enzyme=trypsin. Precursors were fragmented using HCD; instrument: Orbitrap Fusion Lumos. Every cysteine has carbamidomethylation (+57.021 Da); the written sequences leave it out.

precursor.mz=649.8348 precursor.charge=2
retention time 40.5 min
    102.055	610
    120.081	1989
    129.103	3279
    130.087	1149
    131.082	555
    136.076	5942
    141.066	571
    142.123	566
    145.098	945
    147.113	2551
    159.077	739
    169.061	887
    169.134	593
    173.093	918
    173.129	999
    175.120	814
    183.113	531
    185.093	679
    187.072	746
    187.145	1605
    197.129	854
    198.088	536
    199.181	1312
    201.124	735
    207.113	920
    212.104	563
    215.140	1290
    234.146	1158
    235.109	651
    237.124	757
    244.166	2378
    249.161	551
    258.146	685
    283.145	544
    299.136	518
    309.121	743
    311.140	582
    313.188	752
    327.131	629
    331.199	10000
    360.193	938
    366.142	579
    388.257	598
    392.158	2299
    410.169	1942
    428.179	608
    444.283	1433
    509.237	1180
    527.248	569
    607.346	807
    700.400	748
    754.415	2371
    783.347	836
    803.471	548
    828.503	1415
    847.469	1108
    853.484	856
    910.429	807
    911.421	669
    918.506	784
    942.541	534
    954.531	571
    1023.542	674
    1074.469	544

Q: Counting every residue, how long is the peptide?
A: Its length is 12 residues.

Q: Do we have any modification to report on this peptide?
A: No, there is none to report.

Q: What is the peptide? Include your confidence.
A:
  EGGTTVFYIPSK: 0.99

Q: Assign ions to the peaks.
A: 102.055 is a1, 120.081 is immonium F, 129.103 is y1-H2O, 130.087 is y1-NH3, 136.076 is immonium Y, 147.113 is y1, 159.077 is a2, 169.061 is b2-H2O, 173.129 is internal-TV-CO, 183.113 is internal-TV-H2O, 185.093 is internal-PS, 187.072 is b2, 201.124 is internal-TV, 234.146 is y2, 283.145 is internal-FY-CO, 311.140 is internal-FY, 313.188 is y3-H2O, 327.131 is b4-H2O, 331.199 is y3, 428.179 is b5-H2O, 444.283 is y4, 527.248 is b6-H2O, 607.346 is y5, 754.415 is y6, 853.484 is y7, 954.531 is y8

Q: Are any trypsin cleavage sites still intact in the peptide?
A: Zero missed sites.

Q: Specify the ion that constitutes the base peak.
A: m/z 331.199, ion y3, the last 3 residues (PSK), charge 1+.